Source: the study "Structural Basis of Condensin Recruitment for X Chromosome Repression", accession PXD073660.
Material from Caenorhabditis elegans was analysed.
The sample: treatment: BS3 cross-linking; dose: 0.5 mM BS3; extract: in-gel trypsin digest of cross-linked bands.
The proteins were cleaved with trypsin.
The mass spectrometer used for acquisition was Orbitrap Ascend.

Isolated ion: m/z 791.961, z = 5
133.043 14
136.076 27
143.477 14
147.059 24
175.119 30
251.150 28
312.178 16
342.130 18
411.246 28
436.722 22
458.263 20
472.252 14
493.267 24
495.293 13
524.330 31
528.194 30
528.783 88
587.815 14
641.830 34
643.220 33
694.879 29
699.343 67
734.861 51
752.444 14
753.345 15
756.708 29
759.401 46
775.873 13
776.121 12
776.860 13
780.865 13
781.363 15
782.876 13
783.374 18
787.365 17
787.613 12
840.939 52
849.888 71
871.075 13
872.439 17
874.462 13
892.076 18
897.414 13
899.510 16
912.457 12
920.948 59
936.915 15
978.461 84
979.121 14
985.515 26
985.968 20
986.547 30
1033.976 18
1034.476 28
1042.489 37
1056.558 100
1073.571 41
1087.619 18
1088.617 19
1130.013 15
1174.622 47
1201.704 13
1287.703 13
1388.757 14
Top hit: LHQNLHELAPEDADDC(pam)QDC(cam)YETLTSSFEVIVHR
Certainty: probable, 90%
Not ruled out: none close
Mods: propionamide on C16 and carbamidomethylation on C19
Theoretical neutral mass: 3954.7789 Da
Cleavages seen: 24 of 32
Protein: Zinc finger protein sdc-3 (sdc-3, P34706)
Residues: 2104-2136
Organism: Caenorhabditis elegans
Order not shown by the fragments: L1-H2, Q3-E7, P10-E11, E28-V29
Marked peaks: {"immonium C(cam)": 133.043, "immonium Y": 136.076, "y1+": 175.119, "b2+": 251.150, "y2+": 312.178, "PED internal": 342.130, "y3+": 411.246, "b7++": 436.722, "b8++": 493.267, "y4+": 524.330, "PEDAD internal": 528.194, "b9++": 528.783, "y10++": 587.815, "b11++": 641.830, "PEDADD internal": 643.220, "y12++": 694.879, "b12++": 699.343, "b13++": 734.861, "y6+": 752.444, "y18+++": 753.345, "y13++": 759.401, "b14-H2O++": 783.374, "y14++": 840.939, "b15++": 849.888, "b7+": 872.439, "y7+": 899.510, "y15++": 920.948, "b16++": 936.915, "y16++": 978.461, "b8+": 985.515, "y8+": 986.547, "y17-NH3++": 1033.976, "y17-NH3++ isotope": 1034.476, "y17++": 1042.489, "b9+": 1056.558, "y9+": 1073.571, "y10+": 1174.622, "y11+": 1287.703, "y12+": 1388.757}